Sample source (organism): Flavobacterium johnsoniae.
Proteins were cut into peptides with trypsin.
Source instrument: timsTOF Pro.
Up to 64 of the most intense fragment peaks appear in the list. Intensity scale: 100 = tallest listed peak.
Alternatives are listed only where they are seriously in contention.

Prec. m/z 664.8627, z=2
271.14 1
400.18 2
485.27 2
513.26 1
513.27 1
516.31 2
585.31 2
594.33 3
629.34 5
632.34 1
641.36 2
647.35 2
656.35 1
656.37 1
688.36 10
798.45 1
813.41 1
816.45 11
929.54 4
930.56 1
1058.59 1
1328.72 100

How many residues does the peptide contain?
A total of 12 residues.

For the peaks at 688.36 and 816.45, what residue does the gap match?
That is a gap of 128.09, so it matches lysine (K) (residue mass 128.09).

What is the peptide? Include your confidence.
AAQELKGDELVR
Confidence in the match: 99%

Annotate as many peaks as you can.
precursor 1328.72
y7 816.45
y6 688.36
y11++ 629.34
y8 929.54
a5 485.27
b4 400.18
b6 641.36
y4 516.31
y10-NH3++ 585.31
precursor-NH3++ 656.35
b3 271.14
b8 813.41
y9 1058.59
b5 513.26
y7-H2O 798.45